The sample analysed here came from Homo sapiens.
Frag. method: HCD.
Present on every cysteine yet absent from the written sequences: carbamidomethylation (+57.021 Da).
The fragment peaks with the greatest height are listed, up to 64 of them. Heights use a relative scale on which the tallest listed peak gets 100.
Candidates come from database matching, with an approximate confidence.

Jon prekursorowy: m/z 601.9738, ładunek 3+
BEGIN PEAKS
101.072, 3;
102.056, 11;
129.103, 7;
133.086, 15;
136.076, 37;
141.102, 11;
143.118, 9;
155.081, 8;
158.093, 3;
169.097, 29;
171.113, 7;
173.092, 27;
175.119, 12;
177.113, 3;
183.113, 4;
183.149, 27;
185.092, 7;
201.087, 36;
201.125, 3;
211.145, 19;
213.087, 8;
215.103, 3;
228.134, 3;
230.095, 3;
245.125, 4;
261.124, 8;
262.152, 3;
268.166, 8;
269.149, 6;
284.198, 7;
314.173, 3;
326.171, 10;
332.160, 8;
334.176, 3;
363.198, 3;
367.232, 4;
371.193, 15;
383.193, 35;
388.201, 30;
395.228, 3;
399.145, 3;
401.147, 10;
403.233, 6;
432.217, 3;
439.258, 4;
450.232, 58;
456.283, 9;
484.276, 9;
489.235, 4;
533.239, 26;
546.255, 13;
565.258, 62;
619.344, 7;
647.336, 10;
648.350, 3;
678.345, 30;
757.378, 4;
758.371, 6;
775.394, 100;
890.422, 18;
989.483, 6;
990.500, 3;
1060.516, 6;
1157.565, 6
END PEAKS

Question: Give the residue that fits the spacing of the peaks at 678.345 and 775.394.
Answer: With a residue mass of 97.053, proline (P) matches the gap of 97.049.

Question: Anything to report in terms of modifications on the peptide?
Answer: No modification to report.

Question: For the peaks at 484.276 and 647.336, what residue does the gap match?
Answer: gap=163.060; residue=tyrosine (Y); residue mass=163.063

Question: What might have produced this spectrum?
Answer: AELGIYPAVDPLDSTSR
Confidence: 99%
Could also be: none

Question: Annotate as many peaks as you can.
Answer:
102.06  E immonium
136.08  Y immonium
141.10  internal PA-28
143.12  internal LG-28
158.09  y1-17
169.10  internal PA
171.11  internal LG
173.09  a2
175.12  y1
183.15  internal PL-28
185.09  internal DP-28
201.09  b2
211.15  internal PL
213.09  internal DP
215.10  internal VD
245.13  y2-17
261.12  internal YP
262.15  y2
268.17  internal PAV
284.20  internal LGI
314.17  b3
326.17  internal DPL
332.16  internal YPA
334.18  internal GIY
363.20  y3
371.19  b4
383.19  internal PAVD
388.20  y7^2
432.22  y4-18
450.23  y4
456.28  a5
484.28  b5
565.26  y5
619.34  a6
647.34  b6
678.35  y6
757.38  y7-18
758.37  y7-17
775.39  y7
890.42  y8
989.48  y9
1060.52  y10
1157.57  y11

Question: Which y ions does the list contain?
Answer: y1, y2, y3, y4, y5, y6, y7, y8, y9, y10 and y11.

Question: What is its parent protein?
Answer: ATP synthase F(1) complex subunit beta, mitochondrial (ATP5F1B, P06576), residues 390 to 406.

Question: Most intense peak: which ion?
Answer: The signal at m/z 775.394 is annotated y7: the last 7 residues (PLDSTSR), charge 1+.

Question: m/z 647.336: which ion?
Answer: m/z 647.336 is labelled b6, which refers to the first 6 residues (AELGIY), charge 1+.